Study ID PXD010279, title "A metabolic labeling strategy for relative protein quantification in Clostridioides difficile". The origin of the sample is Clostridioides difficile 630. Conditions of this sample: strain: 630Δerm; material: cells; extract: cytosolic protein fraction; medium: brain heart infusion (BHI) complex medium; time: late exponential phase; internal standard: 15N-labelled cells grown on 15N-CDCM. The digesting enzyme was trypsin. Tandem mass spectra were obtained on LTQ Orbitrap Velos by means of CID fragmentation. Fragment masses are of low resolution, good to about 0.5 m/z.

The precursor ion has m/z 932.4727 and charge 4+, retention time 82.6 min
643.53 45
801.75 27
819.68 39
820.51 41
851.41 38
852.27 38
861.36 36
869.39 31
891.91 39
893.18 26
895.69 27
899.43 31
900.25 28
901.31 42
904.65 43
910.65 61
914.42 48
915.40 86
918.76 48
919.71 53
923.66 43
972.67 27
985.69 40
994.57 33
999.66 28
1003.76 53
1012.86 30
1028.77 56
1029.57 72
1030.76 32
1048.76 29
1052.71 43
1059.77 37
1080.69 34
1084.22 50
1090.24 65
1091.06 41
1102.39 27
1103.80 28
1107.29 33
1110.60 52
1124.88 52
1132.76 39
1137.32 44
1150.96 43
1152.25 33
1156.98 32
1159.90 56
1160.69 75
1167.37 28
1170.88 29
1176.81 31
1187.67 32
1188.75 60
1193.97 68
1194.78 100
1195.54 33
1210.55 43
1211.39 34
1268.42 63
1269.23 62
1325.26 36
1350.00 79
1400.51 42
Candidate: SLTSASGIDALTHALEAYVSM(+15.99)LATDYTN(+0.98)GLALQAIK (0.50) / other (0.50)
Observed mass: 3725.862 Da
Fragment ions: 643.53 = y6; 1029.57 = y10; 1080.69 = y20++; 994.57 = b20++; 1124.88 = b22++; 1210.55 = b24++; 1268.42 = b25++; 1350.00 = b26++; 1400.51 = b27++; 1030.76 = y10 isotope